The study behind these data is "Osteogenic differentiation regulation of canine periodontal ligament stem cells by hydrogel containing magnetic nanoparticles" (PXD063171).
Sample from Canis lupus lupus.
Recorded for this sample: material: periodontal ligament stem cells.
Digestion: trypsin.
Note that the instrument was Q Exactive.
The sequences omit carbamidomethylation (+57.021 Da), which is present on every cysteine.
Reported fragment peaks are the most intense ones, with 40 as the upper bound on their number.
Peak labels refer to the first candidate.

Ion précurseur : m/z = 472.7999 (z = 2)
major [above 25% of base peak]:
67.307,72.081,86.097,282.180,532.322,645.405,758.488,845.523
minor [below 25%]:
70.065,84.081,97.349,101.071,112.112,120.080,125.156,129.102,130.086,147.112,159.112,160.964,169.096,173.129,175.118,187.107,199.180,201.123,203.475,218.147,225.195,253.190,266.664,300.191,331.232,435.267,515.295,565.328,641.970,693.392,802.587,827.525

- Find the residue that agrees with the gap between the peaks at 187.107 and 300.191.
  The residue mass of leucine or isoleucine (L/I) is 113.084, which matches the gap of 113.084.

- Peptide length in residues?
  8 residues long.

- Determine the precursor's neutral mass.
  Applying (m/z − 1.00728) × 2 yields 943.585 Da.

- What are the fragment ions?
  y1 175.118, y3 435.267, y4 532.322, y4++ 266.664, y5 645.405, y6 758.488, y7 845.523, b2 187.107, b3 300.191, y4-NH3 515.295, b2-H2O 169.096, b3-H2O 282.180, a2 159.112, SL-CO internal 173.129, SL internal 201.123, imm. P 70.065, imm. V 72.081, imm. L/I 86.097, imm. F 120.080

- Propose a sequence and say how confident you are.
  VSLLPFLR
ID confidence: 99%
Alternative assignments: none

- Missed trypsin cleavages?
  Zero.

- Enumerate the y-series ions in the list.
  y1, y3, y4, y5, y6 and y7.

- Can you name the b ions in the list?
  b2 and b3.

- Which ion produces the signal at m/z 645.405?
  What appears at m/z 645.405 is y5, namely the last 5 residues (LPFLR), charge 1+.